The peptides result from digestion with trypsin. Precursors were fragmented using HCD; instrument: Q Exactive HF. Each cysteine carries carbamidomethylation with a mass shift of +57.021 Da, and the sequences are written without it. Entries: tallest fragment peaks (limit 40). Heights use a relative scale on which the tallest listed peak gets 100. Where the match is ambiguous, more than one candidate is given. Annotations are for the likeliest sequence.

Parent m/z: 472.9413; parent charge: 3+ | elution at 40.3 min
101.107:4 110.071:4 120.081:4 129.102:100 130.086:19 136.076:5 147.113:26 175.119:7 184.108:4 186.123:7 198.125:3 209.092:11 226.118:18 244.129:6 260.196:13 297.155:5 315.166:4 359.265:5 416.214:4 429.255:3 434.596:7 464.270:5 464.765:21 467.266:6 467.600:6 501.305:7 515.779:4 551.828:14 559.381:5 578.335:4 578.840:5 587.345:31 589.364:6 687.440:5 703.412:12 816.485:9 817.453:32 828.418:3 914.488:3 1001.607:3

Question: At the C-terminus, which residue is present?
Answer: K, lysine.

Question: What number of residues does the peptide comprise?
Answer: Residue count: 13.

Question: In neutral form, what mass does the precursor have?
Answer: 1415.802 Da, i.e. (m/z − 1.00728) × 3.

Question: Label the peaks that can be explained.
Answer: y1 (147.113); y2 (260.196); y3 (359.265); y5 (559.381); y6 (687.440); y7 (816.485); y9 (1001.607); y9(2+) (501.305); y10(2+) (551.828); y11(2+) (587.345); y12(3+) (434.596); b2 (244.129); b3 (315.166); b4 (416.214); y1-H2O (129.102); y1-NH3 (130.086); y11-H2O(2+) (578.335); b2-H2O (226.118); b3-H2O (297.155); prec-NH3(3+) (467.266); GK internal (186.123); imm K (101.107); prec-NH3(3+)+i (467.600); y11-H2O(2+)+i (578.840)

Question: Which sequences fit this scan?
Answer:
1. DKATGKEQSIVIK 99%